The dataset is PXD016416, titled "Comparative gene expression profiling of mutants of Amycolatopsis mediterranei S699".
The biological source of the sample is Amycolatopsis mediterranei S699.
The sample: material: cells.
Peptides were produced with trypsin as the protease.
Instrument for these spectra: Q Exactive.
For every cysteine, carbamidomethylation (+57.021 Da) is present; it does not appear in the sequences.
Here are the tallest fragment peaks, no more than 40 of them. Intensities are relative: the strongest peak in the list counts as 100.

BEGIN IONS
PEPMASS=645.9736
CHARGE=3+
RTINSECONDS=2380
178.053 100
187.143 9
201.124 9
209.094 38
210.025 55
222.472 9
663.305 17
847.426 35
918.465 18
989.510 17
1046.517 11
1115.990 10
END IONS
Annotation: {"b5": 663.305, "b7 +IA": 847.426, "b8 +A": 918.465, "b9 +A": 989.510, "b10 +G": 1046.517}
What it could be: {"YRLDDIAAAGPQTSESGNA": 0.90}
Chemical formula: C80H126N24O32 | Calculated mass: 1934.8970 Da | Error: +1.0 ppm | Matched intensity: 30% | Bonds covered: 5 of 18 | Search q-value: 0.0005 | From protein: Pyruvate dehydrogenase E1 component (aceE, A0A9R0NTZ8) | Location: 913-931 | Protein's organism: Amycolatopsis mediterranei